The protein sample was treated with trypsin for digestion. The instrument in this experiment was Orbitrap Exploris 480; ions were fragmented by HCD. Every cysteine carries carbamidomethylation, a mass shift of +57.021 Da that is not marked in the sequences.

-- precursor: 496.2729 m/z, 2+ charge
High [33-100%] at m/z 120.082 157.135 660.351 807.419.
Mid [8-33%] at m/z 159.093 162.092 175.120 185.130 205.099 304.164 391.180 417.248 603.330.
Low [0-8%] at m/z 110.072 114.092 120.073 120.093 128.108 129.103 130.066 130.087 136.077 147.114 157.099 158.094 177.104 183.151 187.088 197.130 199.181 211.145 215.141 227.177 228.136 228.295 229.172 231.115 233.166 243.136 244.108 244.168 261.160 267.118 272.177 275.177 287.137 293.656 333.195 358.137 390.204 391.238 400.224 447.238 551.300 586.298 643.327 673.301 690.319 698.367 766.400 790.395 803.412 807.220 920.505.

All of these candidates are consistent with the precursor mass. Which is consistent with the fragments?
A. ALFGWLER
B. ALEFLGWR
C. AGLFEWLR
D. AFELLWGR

Candidate A.

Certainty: near certain
Annotated peaks: 175.12 [y1], 304.16 [y2], 417.25 [y3], 603.33 [y4], 660.35 [y5], 807.42 [y6], 920.51 [y7], 185.13 [b2], 158.09 [y1-NH3], 287.14 [y2-NH3], 400.22 [y3-NH3], 586.30 [y4-NH3], 293.66 [y4-NH3++], 643.33 [y5-NH3], 790.40 [y6-NH3], 157.14 [a2], 177.10 [internal FG-CO], 205.10 [internal FG], 215.14 [internal LE-CO], 233.17 [internal LF-CO], 243.14 [internal LE], 244.11 [internal GW], 261.16 [internal LF], 391.18 [internal FGW], 120.08 [imm. F], 159.09 [imm. W]